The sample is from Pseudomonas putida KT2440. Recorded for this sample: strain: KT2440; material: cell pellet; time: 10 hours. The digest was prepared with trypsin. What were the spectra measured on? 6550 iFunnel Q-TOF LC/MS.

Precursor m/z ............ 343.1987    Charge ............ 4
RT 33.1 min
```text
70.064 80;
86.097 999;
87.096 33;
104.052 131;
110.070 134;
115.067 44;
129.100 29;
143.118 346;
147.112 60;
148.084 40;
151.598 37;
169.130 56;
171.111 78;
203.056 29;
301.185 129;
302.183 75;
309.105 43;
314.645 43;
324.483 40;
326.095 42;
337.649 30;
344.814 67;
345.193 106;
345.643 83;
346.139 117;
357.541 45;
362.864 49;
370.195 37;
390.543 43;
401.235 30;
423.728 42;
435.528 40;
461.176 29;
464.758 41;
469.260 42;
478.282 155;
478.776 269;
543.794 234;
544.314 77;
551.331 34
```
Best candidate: IGIMPGHIHLPGK
Confidence in the match: very strong
Modifications: none
Formula: C63H104N18O14S
Theoretical neutral mass: 1368.7700 Da
Mass error: -3.1 ppm
Intensity explained: 61%
Cleavages seen: 7 of 12
Residues the ladder does not order: I1-G2, P5-G6, H7-I8, H9-L10, P11-G12
Fragment matches:
```text
70.064 80 [imm. P];
86.097 999 [imm. L/I];
87.096 33 [?];
104.052 131 [imm. M];
110.070 134 [imm. H];
115.067 44 [?];
129.100 29 [?];
143.118 346 [a2];
147.112 60 [y1];
148.084 40 [?];
151.598 37 [?];
169.130 56 [?];
171.111 78 [b2];
203.056 29 [?];
301.185 129 [y3];
302.183 75 [?];
309.105 43 [?];
314.645 43 [?];
324.483 40 [?];
326.095 42 [?];
337.649 30 [?];
344.814 67 [?];
345.193 106 [?];
345.643 83 [?];
346.139 117 [?];
357.541 45 [?];
362.864 49 [y10(3+)];
370.195 37 [?];
390.543 43 [?];
401.235 30 [y7(2+)];
423.728 42 [?];
435.528 40 [?];
461.176 29 [?];
464.758 41 [?];
469.260 42 [?];
478.282 155 [y9(2+)];
478.776 269 [?];
543.794 234 [y10(2+)];
544.314 77 [?];
551.331 34 [y5]
```